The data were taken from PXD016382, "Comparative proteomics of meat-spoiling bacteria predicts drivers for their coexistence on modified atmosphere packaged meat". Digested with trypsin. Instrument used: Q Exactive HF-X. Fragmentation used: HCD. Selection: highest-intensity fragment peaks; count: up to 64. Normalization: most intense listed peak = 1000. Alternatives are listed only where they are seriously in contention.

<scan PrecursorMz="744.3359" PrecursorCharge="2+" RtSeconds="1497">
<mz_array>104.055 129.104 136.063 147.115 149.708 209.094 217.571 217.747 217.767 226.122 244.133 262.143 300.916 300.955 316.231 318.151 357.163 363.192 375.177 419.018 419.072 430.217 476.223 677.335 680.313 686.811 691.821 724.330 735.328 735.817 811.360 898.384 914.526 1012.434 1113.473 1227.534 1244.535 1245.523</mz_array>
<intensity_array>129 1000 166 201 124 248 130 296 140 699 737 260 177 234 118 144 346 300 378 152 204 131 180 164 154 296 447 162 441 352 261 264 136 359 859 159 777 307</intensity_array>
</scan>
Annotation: 147.115: y1 +K | 262.143: y2 +D | 363.192: y3 +T | 724.330: y6 +TEM | 811.360: y7 +S | 898.384: y8 +S | 1012.434: y9 +N | 1113.473: y10 +T | 1244.535: y11 +M | 686.811: y12²⁺ +K | 244.133: b2 +DK | 375.177: b3 +M | 476.223: b4 +T | 129.104: y1-H2O | 226.122: b2-H2O | 357.163: b3-H2O | 735.328: p-H2O²⁺ | 735.817: p-NH3²⁺ | 104.055: imm(M)
Candidates, best first:
1) DKMTNSSTEMTDK (confident)
PTMs: none
Matched intensity: 69%
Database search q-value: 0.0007
Taxon: Brochothrix thermosphacta